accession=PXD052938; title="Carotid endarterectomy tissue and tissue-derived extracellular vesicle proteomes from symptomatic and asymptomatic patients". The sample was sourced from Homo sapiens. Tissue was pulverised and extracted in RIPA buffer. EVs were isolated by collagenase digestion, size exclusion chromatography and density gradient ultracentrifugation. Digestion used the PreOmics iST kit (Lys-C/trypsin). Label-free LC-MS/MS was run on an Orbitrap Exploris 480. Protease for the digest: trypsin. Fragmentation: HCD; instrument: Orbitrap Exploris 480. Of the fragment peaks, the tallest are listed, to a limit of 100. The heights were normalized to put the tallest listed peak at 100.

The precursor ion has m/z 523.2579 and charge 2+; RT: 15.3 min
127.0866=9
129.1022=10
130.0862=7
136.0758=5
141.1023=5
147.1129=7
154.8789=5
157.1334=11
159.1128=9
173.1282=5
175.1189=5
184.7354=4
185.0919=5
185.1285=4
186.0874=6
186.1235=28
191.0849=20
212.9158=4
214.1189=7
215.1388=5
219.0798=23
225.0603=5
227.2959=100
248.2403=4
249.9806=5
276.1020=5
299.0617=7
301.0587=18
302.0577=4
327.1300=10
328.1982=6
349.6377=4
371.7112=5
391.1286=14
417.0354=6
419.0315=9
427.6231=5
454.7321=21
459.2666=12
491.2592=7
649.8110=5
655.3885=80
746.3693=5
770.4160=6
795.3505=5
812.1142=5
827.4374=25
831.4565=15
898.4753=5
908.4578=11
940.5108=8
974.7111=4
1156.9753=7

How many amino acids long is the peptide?
Peptide length = 10 residues.

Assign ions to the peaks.
y1 175.1189, a2 191.0849, b2 219.0798, b3 276.1020, b4-CH4SO 327.1300, y6++ 328.1982, b4 391.1286, y4 459.2666, prec-CH4SO++ 491.2592, y6 655.3885, y7 770.4160, y8 827.4374, y9 898.4753

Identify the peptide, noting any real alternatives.
* M[+15.9949]AGDPVANVR	confident, 99%

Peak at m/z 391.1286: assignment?
The peak at m/z 391.1286 is assigned to b4, which represents the first 4 residues (MAGD), charge 1+.

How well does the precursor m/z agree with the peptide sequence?
Against the calculated m/z of 523.2584, the error is -0.9 ppm.

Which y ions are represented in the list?
y1, y4, y6, y7, y8 and y9.